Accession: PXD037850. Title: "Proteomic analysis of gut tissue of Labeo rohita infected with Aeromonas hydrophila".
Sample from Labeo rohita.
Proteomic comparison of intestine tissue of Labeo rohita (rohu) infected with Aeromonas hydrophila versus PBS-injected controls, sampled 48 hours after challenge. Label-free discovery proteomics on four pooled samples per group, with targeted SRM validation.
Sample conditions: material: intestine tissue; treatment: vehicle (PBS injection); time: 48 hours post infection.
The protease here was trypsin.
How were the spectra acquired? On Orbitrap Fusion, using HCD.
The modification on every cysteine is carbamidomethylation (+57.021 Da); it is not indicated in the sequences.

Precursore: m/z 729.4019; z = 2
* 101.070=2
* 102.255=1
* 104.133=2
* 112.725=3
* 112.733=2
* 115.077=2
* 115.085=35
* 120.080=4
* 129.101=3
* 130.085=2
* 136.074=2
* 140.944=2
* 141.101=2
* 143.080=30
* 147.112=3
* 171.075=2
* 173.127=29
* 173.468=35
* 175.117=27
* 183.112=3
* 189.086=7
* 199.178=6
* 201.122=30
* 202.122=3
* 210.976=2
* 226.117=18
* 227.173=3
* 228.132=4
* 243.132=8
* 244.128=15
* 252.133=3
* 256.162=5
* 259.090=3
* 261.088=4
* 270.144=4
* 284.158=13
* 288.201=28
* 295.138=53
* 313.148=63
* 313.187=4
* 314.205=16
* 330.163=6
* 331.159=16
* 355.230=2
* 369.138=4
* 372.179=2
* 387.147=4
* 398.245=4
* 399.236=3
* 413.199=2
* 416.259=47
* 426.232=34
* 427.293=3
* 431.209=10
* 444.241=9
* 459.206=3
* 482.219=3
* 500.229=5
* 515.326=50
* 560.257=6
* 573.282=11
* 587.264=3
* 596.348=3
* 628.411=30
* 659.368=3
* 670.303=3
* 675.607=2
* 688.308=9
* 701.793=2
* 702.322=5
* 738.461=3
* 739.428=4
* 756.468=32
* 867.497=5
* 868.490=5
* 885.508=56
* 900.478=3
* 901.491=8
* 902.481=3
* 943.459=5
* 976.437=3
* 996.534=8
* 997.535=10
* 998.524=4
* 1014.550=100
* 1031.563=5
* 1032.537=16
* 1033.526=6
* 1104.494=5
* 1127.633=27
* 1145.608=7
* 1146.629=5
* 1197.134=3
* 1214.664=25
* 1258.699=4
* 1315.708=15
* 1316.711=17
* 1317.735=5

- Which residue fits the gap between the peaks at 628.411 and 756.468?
  The separation is 128.057, consistent with glutamine (Q) at residue mass 128.059.

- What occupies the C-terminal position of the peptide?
  It is arginine (R).

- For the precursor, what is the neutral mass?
  The m/z less the proton mass (1.00728), all multiplied by 2, is 1456.789 Da.

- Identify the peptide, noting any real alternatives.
  #1 (carb)-VTSLEEQIVQLR: 90%

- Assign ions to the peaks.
  1014.550 -> y(8)+, 313.148 -> b(3)-H2O+, 885.508 -> y(7)+, 515.326 -> y(4)+, 416.259 -> y(3)+, 115.085 -> a(1)+, 426.232 -> b(4)-H2O+, 756.468 -> y(6)+, 201.122 -> int SL, 143.080 -> b(1)+, 628.411 -> y(5)+, 173.127 -> int SL-CO, 288.201 -> y(2)+, 175.117 -> y(1)+, 1127.633 -> y(9)+, 1214.664 -> y(10)+, 226.117 -> b(2)-H2O+, 1316.711 -> y(11)+ iso1, 331.159 -> b(3)+, 244.128 -> b(2)+, 1315.708 -> y(11)+, 573.282 -> b(5)+, 431.209 -> int TSLE, 997.535 -> y(8)-H2O+ iso1, 444.241 -> b(4)+, 243.132 -> int LE, 996.534 -> y(8)-H2O+, 189.086 -> int TS, 330.163 -> int SLE, 702.322 -> b(6)+, 868.490 -> y(7)-NH3+, 500.229 -> int LEEQ, 943.459 -> b(8)+, 867.497 -> y(7)-H2O+, 387.147 -> int EEQ, 398.245 -> y(3)-H2O+, 228.132 -> int VQ, 369.138 -> int EEQ-H2O, 183.112 -> int SL-H2O, 399.236 -> y(3)-NH3+, 259.090 -> int EE, 459.206 -> int SLEE, 171.075 -> int TS-H2O, 101.070 -> Imm-Q